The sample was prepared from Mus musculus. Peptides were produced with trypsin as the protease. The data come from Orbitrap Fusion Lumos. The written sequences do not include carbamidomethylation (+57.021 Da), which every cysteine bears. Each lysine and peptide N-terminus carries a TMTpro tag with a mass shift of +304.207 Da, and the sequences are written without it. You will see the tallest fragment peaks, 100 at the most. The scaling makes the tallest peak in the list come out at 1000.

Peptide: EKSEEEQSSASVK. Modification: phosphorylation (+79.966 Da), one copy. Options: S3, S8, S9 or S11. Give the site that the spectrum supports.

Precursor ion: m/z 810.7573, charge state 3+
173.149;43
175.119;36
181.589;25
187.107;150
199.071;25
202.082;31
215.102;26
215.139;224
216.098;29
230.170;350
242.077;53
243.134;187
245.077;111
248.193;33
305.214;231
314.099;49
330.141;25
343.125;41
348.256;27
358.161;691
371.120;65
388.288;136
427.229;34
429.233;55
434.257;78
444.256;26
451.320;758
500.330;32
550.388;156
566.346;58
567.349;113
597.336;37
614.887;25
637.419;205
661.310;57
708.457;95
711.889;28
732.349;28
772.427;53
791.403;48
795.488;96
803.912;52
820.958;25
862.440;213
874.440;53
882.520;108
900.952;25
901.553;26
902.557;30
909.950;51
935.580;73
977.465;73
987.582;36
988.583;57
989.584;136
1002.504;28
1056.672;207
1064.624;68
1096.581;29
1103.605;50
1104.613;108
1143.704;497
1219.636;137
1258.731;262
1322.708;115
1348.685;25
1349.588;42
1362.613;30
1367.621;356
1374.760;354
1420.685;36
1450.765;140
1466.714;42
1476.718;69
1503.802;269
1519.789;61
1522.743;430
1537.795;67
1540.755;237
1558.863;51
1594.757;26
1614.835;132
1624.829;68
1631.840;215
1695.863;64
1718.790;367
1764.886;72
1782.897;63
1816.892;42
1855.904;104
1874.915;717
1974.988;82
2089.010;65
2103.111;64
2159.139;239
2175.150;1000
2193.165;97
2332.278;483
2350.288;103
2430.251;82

Modified at S3: EKS[Phospho]EEEQSSASVK. With the modification on S3 there is a fit to y6 at 882.520 and b6 at 1420.685; with it on S8 there is not. Modification at S3 explains y5 at 795.488, y6 at 882.520 and b6 at 1420.685; modification at S9 does not. Ion(s) y3 at 637.419, y5 at 795.488 and y6 at 882.520: match for S3, no match for S11.

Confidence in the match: high
Peak identities: 305.21: whole tag; 434.26: b1; 451.32: y1; 550.39: y2; 597.34: b5-H3PO4++; 637.42: y3; 708.46: y4; 795.49: y5; 882.52: y6; 935.58: b3-H3PO4; 1064.62: b4-H3PO4; 1322.71: b6-H3PO4; 1420.69: b6; 1450.77: b7-H3PO4; 1537.80: b8-H3PO4; 1624.83: b9-H3PO4; 1695.86: b10-H3PO4; 1782.90: b11-H3PO4; 2430.25: precursor